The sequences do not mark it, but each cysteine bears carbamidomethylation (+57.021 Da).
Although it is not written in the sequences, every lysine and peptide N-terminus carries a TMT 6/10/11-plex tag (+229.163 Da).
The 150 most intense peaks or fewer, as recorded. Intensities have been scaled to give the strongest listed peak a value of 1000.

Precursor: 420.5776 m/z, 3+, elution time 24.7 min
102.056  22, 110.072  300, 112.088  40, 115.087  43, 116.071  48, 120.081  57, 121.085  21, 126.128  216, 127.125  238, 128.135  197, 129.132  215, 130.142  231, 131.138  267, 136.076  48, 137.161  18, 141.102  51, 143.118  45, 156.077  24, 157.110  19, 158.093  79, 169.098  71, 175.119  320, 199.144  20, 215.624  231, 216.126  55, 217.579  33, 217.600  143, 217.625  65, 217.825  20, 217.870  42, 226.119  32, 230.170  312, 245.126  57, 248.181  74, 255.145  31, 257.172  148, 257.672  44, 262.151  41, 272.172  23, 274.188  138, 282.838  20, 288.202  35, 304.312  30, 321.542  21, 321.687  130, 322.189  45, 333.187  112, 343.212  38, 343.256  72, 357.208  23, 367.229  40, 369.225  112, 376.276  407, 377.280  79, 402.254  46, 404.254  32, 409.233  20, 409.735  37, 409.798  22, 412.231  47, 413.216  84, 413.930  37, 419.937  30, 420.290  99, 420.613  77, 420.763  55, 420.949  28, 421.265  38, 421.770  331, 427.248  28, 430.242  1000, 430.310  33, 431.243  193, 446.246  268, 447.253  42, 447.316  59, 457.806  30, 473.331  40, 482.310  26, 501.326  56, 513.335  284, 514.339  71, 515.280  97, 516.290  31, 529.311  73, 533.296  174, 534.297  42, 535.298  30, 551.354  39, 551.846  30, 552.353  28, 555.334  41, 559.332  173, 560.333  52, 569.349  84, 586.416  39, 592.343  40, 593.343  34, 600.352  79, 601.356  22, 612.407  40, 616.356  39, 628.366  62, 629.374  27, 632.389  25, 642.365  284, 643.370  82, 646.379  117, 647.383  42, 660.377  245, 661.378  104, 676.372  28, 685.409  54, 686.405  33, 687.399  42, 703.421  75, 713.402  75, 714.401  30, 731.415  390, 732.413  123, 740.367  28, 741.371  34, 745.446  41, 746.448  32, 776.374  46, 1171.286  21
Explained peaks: 430.242 -> y(4); 731.415 -> b(5); 175.119 -> y(1); 230.170 -> whole tag; 642.365 -> b(4)-H2O; 446.246 -> b(2); 131.138 -> reporter ion; 660.377 -> b(4); 127.125 -> reporter ion; 130.142 -> reporter ion; 215.624 -> y(4)++; 126.128 -> reporter ion; 129.132 -> reporter ion; 128.135 -> reporter ion; 431.243 -> y(4) M+1; 559.332 -> b(3); 732.413 -> b(5) M+1; 333.187 -> y(3); 661.378 -> b(4) M+1; 413.216 -> y(4)-NH3; 643.370 -> b(4)-H2O M+1; 158.093 -> y(1)-NH3; 600.352 -> y(6); 713.402 -> b(5)-H2O; 703.421 -> a(5); 529.311 -> y(5); 169.098 -> PA internal; 245.126 -> y(2)-NH3; 216.126 -> y(4)++ M+1; 560.333 -> b(3) M+1; 141.102 -> PA-CO internal; 412.231 -> y(4)-H2O; 447.253 -> b(2) M+1; 262.151 -> y(2); 112.088 -> immonium R-NH3; 714.401 -> b(5)-H2O M+1; 601.356 -> y(6) M+1; 157.110 -> y(1)-H2O
Proposed sequence: TDLTAVPASR
Est. probability: 99%
Mods: only the fixed ones
Precursor error: +2.0 ppm
Intensity explained: 53%
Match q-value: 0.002
Organism: Rattus norvegicus

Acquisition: Derived from Rattus norvegicus. Cleaved with trypsin. Note that the data were acquired on Q Exactive HF with HCD fragmentation.